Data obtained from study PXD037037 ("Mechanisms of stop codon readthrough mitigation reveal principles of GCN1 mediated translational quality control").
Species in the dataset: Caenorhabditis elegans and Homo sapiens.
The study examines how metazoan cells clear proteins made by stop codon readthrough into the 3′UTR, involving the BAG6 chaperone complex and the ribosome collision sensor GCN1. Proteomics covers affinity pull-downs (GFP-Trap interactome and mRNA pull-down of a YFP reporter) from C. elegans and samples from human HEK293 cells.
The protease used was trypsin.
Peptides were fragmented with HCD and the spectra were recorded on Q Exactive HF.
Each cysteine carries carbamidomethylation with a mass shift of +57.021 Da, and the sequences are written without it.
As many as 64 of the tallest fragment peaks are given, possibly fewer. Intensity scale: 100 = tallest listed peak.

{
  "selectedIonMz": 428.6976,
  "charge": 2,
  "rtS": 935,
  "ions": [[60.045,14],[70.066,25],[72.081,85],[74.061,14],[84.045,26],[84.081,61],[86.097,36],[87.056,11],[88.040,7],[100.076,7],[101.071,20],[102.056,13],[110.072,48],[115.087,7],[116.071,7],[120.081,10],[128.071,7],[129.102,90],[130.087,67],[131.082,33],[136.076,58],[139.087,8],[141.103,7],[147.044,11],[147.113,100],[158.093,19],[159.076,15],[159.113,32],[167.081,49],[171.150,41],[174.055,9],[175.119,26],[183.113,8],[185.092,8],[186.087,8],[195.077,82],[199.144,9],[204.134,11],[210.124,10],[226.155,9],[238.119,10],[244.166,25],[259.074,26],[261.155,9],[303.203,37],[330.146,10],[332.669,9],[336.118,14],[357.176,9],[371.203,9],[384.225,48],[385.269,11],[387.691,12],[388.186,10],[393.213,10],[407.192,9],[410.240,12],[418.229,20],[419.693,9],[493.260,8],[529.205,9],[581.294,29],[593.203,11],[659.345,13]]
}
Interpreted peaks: y1 = 147.113; y3 = 303.203; y4 = 418.229; y5 = 581.294; y1-H2O = 129.102; y1-NH3 = 130.087; b2-NH3 = 259.074; b5-H2O = 593.203; a1 = 101.071; precursor-H2O(2+) = 419.693; internal YDG = 336.118; imm(V) = 72.081; imm(Q-NH3) = 84.045; imm(K-NH3) = 84.081; imm(D) = 88.040; imm(Y) = 136.076
Peptide candidates:
1. QM[+15.9949]YDGVK	98%
Chemical formula: C36H57N9O13S; Calculated monoisotopic mass: 855.3797 Da; Mass error: +1.2 ppm; Explained intensity: 45%; Neutral mass: 855.381 Da